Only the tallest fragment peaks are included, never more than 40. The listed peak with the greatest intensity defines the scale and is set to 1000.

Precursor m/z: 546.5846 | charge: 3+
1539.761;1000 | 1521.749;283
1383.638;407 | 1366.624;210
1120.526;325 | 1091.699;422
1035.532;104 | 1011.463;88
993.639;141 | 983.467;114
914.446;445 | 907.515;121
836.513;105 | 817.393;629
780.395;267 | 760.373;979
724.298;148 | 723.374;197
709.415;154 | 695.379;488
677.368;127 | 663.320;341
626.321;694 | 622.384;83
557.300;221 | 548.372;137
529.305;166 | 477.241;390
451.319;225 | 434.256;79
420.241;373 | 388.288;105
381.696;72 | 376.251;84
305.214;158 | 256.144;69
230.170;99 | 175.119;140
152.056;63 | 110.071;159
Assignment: [+304.2071]-DHS[+79.9663]PGPWSQSR [0.99]
Modifications: a TMTpro tag on the N-terminus and phosphorylation on S3; Backbone bonds with an ion: 8 of 10; From protein: Zinc finger (CCCH type), RNA binding motif and serine/arginine rich 2 (Zrsr2, B1B0E8); Neutral mass: 1636.732 Da
Assigned peaks: y(1) at 175.12, y(4) at 477.24, y(5) at 663.32, y(6) at 760.37, y(7) at 817.39, y(8) at 914.45, b(1) at 420.24, b(2) at 557.30, b(3) at 724.30, y(9)-98 at 983.47, y(10)-98 at 1120.53, b(3)-98 at 626.32, b(4)-98 at 723.37, b(5)-98 at 780.40, a(2) at 529.31, imm(H) at 110.07, whole tag at 305.21

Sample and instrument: The material is from Mus musculus. Sample conditions: material: chondrocytes; extract: phosphopeptide enriched (Fe-NTA); fraction: 12. The proteins underwent trypsin digestion. Data were collected on Orbitrap Fusion Lumos.